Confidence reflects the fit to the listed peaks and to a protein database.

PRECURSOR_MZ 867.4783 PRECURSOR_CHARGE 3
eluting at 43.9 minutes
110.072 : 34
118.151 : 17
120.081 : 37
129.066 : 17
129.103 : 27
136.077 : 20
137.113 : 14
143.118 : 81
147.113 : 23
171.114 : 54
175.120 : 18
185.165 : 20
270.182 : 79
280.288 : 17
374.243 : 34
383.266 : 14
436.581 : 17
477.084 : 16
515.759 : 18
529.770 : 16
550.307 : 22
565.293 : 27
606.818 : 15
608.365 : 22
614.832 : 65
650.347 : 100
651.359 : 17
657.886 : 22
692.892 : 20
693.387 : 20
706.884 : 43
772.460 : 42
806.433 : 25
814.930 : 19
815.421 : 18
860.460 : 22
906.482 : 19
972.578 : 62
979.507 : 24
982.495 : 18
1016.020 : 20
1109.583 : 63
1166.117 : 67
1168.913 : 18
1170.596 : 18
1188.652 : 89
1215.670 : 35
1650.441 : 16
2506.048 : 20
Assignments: 650.35 is b12(2+), 1188.65 is y12, 143.12 is a2, 270.18 is b3, 1166.12 is y22(2+), 614.83 is b11(2+), 1109.58 is y21(2+), 972.58 is y10, 171.11 is b2, 706.88 is b13(2+), 772.46 is y8, 1215.67 is y23(2+), 374.24 is y4, 110.07 is immonium H, 129.10 is y1-H2O, 979.51 is b18(2+), 147.11 is y1, 550.31 is b10(2+), 814.93 is b15(2+), 906.48 is b17-NH3(2+), 129.07 is int(GA), 383.27 is b4
Proposed peptide: AVVINTHQVHEAISESLEAVVGAVK, 0.99
Theoretical neutral mass: 2599.3970 Da | Mass error: +6.2 ppm | Intensity explained: 66% | Bonds covered: 12 of 24 | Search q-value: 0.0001 | From protein: Cell shape-determining protein MreB (mreB, A0A1M6HPR8) | Residues: 239-263 | Order not fixed by the main ion series: A1-V2, N5-H10, S14-E15, S16-L17, A19-V21, G22-V24

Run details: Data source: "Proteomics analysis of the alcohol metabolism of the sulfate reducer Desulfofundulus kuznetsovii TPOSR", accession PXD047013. The sample originates from Desulfofundulus sp. TPOSR. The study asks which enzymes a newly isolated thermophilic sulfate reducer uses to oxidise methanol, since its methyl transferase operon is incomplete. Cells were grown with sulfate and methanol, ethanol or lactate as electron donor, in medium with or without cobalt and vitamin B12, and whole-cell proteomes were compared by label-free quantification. Sample conditions: strain: TPOSR (DSM 110707); genome: GCF_011393055.1; material: cells; treatment: lactate (20 mM) as electron donor; time: mid-exponential phase. The sample was digested using trypsin. Fragmentation by HCD; spectra measured on Orbitrap Exploris 480.